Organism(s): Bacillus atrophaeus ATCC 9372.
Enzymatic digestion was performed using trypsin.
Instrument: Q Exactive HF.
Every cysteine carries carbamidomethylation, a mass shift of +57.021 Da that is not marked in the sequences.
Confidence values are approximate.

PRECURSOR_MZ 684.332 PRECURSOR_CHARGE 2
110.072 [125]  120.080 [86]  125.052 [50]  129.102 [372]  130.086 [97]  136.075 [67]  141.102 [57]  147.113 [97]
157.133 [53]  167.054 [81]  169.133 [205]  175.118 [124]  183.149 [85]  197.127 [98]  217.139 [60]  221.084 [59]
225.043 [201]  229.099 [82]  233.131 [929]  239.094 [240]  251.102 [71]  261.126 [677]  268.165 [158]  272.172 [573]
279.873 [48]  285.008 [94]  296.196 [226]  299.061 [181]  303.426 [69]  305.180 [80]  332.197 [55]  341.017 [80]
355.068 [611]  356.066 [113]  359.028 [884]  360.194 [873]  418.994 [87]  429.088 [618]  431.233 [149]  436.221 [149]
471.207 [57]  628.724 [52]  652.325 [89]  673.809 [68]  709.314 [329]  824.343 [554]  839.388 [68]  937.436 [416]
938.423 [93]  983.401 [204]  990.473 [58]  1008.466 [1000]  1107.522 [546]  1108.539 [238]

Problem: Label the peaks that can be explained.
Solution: 147.113 -> y1 +K; 305.180 -> y3 +SA; 436.221 -> y4 +M; 709.314 -> y7 +GSE; 824.343 -> y8 +D; 937.436 -> y9 +I; 1008.466 -> y10 +A; 1107.522 -> y11 +V; 261.126 -> b2 +M[+15.9949]L; 360.194 -> b3 +V; 431.233 -> b4 +A; 129.102 -> y1-H2O; 130.086 -> y1-NH3; 197.127 -> b2-CH4SO; 296.196 -> b3-CH4SO; 233.131 -> a2; 332.197 -> a3; 652.325 -> prec-CH4SO++

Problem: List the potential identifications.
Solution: M[+15.9949]LVAIDGSEMSAK
Confidence: 99%
Lower-ranked matches: none in contention